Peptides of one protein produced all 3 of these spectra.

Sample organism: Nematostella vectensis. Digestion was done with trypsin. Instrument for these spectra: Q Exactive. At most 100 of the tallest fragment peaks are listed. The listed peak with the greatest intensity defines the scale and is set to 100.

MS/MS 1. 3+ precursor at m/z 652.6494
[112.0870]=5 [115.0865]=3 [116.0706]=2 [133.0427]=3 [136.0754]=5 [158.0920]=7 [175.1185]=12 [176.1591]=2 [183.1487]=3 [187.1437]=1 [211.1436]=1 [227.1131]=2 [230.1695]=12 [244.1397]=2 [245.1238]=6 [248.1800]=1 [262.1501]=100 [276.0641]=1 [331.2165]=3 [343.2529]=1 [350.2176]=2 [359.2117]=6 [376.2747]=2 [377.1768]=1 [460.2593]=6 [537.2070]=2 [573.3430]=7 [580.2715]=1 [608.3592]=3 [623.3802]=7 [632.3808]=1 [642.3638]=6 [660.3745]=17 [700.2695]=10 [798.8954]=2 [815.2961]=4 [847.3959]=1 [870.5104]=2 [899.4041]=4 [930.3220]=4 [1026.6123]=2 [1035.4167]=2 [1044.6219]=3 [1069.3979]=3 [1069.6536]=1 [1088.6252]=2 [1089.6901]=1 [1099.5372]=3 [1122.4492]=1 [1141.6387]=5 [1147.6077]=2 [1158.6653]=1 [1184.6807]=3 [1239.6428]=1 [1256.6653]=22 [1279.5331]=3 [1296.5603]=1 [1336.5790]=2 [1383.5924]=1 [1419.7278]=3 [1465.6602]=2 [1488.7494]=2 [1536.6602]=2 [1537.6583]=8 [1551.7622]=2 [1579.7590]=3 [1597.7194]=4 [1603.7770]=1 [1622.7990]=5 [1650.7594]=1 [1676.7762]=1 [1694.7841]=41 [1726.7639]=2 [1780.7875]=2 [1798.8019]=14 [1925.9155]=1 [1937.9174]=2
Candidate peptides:
#1 [+229.1629]-ETLSPIRDDYC[+57.0215]DSR (confidence 0.99)
Labelled peaks:
ion	m/z
imm. R-NH3	112.0870
imm. C(cam)	133.0427
imm. Y	136.0754
y(1)-NH3	158.0920
y(1)	175.1185
internal PI-CO	183.1487
internal PI	211.1436
cleaved tag	230.1695
y(2)-H2O	244.1397
y(2)-NH3	245.1238
y(2)	262.1501
internal C[+57.0215]D	276.0641
a(1)	331.2165
b(1)	359.2117
y(3)	377.1768
b(2)	460.2593
y(4)	537.2070
b(3)	573.3430
a(4)	632.3808
b(4)-H2O	642.3638
b(4)	660.3745
y(5)	700.2695
y(6)	815.2961
b(6)	870.5104
y(7)	930.3220
b(7)	1026.6123
y(8)-NH3	1069.3979
b(8)	1141.6387
b(9)-NH3	1239.6428
b(9)	1256.6653
y(10)-NH3	1279.5331
y(10)	1296.5603
y(11)	1383.5924
b(10)	1419.7278
a(11)	1551.7622
b(11)	1579.7590
y(13)	1597.7194
b(12)-H2O	1676.7762
b(12)	1694.7841

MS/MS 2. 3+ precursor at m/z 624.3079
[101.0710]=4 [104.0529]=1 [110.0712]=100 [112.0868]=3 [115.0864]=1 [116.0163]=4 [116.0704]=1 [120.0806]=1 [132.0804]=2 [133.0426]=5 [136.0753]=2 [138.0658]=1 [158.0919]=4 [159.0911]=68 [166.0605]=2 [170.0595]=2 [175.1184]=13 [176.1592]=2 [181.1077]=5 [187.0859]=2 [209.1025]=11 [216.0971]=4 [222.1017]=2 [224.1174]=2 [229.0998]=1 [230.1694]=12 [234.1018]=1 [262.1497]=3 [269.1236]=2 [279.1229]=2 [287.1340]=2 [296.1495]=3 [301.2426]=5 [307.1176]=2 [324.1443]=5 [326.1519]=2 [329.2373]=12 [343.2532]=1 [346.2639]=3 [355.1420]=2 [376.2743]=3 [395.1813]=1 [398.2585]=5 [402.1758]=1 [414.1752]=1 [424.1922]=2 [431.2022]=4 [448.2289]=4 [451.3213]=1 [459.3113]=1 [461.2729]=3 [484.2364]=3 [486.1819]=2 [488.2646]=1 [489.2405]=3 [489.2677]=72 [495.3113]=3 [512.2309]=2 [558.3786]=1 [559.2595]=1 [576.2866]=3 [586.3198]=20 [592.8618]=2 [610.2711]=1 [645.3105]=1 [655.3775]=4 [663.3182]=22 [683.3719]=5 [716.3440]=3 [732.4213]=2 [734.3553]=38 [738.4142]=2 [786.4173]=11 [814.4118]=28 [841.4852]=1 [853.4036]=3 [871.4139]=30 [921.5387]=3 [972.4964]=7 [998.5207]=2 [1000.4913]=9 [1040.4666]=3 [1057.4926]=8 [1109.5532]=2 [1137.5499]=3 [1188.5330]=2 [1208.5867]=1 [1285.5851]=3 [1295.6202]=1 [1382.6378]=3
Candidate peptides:
#1 [+229.1629]-VC[+57.0215]PPMWHASQWSR (confidence 0.99)
Labelled peaks:
ion	m/z
imm. Q	101.0710
imm. M	104.0529
imm. H	110.0712
imm. R-NH3	112.0868
imm. C(cam)	133.0426
y(1)-NH3	158.0919
imm. W	159.0911
y(1)	175.1184
internal HA-CO	181.1077
internal HA	209.1025
internal SQ	216.0971
internal PM	229.0998
cleaved tag	230.1694
y(2)	262.1497
internal ASQ-H2O	269.1236
internal ASQ	287.1340
internal WH-CO	296.1495
a(1)	301.2426
internal WH	324.1443
internal PPM	326.1519
b(1)	329.2373
internal C[+57.0215]PP	355.1420
internal WHA	395.1813
internal SQW	402.1758
internal HASQ	424.1922
y(3)-NH3	431.2022
y(3)	448.2289
a(2)	461.2729
internal C[+57.0215]PPM	486.1819
b(2)	489.2677
internal PPMW	512.2309
y(4)-NH3	559.2595
y(4)	576.2866
b(3)	586.3198
y(5)-H2O	645.3105
a(4)	655.3775
y(5)	663.3182
b(4)	683.3719
y(6)-H2O	716.3440
y(6)	734.3553
a(5)	786.4173
b(5)	814.4118
y(7)-H2O	853.4036
y(7)	871.4139
a(6)	972.4964
b(6)	1000.4913
y(8)-NH3	1040.4666
y(8)	1057.4926
a(7)	1109.5532
b(7)	1137.5499
y(9)	1188.5330
b(8)	1208.5867
y(10)	1285.5851
b(9)	1295.6202
y(11)	1382.6378

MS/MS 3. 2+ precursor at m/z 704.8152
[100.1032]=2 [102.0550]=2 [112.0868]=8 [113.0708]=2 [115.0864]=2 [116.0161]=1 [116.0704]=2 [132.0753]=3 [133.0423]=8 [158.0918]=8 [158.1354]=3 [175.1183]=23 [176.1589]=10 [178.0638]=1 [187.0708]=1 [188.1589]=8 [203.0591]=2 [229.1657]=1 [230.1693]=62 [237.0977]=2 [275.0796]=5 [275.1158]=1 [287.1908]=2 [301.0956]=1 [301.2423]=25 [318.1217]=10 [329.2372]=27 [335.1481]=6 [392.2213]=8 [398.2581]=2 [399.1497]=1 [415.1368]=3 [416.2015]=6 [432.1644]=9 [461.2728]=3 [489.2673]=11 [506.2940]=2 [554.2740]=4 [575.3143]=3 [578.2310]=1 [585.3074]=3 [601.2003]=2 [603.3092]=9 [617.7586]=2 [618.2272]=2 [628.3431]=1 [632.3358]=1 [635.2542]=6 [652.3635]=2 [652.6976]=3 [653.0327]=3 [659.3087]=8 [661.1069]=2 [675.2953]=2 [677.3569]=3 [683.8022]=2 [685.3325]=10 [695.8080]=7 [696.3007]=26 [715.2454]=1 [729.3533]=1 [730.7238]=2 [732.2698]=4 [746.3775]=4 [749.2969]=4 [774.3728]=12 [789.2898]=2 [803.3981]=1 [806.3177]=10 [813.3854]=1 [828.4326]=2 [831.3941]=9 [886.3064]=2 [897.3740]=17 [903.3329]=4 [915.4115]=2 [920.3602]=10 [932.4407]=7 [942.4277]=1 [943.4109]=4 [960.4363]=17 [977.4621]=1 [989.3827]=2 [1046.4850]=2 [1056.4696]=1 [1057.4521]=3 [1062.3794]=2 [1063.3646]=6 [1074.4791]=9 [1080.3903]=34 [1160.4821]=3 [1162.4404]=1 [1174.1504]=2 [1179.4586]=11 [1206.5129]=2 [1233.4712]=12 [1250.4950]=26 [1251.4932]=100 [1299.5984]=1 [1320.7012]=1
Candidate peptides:
#1 [+229.1629]-VC[+57.0215]NGNGENC[+57.0215]R (confidence 0.99)
Labelled peaks:
ion	m/z
imm. E	102.0550
imm. R-NH3	112.0868
imm. C(cam)	133.0423
y(1)-NH3	158.0918
y(1)	175.1183
internal GE	187.0708
cleaved tag	230.1693
internal C[+57.0215]N	275.0796
a(1)	301.2423
y(2)-NH3	318.1217
b(1)	329.2372
y(2)	335.1481
y(3)-NH3	432.1644
a(2)	461.2728
b(2)	489.2673
a(3)	575.3143
y(4)	578.2310
b(3)	603.3092
y(5)-NH3	618.2272
y(5)	635.2542
precursor-H2O++	695.8080
precursor-NH3++	696.3007
y(6)-NH3	732.2698
a(5)	746.3775
y(6)	749.2969
b(5)	774.3728
y(7)-NH3	789.2898
a(6)	803.3981
y(7)	806.3177
b(6)-H2O	813.3854
b(6)	831.3941
y(8)-NH3	903.3329
y(8)	920.3602
a(7)	932.4407
b(7)-H2O	942.4277
b(7)-NH3	943.4109
b(7)	960.4363
a(8)	1046.4850
b(8)-H2O	1056.4696
b(8)-NH3	1057.4521
y(9)-H2O	1062.3794
y(9)-NH3	1063.3646
b(8)	1074.4791
y(9)	1080.3903

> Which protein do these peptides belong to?
PLAC domain-containing protein (NEMVEDRAFT_v1g99266, A7RZX8).

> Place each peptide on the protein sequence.
VCNGNGENCR (114-123), ETLSPIRDDYCDSR (338-351), VCPPMWHASQWSR (424-436).

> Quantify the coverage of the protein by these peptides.
The peptides include 37 of the 530 residues of the protein (7%).